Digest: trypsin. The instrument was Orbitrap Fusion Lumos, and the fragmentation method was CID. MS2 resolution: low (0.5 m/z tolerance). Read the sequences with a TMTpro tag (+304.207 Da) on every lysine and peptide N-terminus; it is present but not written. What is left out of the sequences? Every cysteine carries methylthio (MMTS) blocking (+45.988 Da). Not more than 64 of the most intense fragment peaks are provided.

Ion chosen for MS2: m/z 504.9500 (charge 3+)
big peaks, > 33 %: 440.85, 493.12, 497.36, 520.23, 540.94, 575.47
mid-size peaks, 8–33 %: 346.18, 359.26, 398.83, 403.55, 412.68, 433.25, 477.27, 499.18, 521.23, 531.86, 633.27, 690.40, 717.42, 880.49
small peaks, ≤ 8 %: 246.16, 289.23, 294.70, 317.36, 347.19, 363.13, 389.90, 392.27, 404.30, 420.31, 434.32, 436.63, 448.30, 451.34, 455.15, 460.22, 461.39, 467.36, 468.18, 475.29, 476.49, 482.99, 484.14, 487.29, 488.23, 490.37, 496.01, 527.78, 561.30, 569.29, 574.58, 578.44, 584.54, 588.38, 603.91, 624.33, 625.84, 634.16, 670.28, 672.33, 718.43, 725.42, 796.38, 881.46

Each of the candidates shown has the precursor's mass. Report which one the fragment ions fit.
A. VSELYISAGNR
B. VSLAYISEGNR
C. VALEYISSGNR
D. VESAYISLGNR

C
How many b and y ions match? 3 for A, 6 for B, 13 for C and 4 for D.

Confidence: secure
Peak labels: 289.23 -> y2 | 346.18 -> y3 | 359.26 -> b4++ | 398.83 -> y7++ | 404.30 -> b1 | 433.25 -> y4 | 434.32 -> y4 isotope | 440.85 -> b5++ | 475.29 -> b2 | 497.36 -> b6++ | 499.18 -> prec-H2O+++ | 520.23 -> y5 | 521.23 -> y5 isotope | 531.86 -> b7-H2O++ | 540.94 -> b7++ | 575.47 -> b8-H2O++ | 588.38 -> b3 | 633.27 -> y6 | 634.16 -> y6 isotope | 717.42 -> b4 | 718.43 -> b4 isotope | 796.38 -> y7 | 880.49 -> b5 | 881.46 -> b5 isotope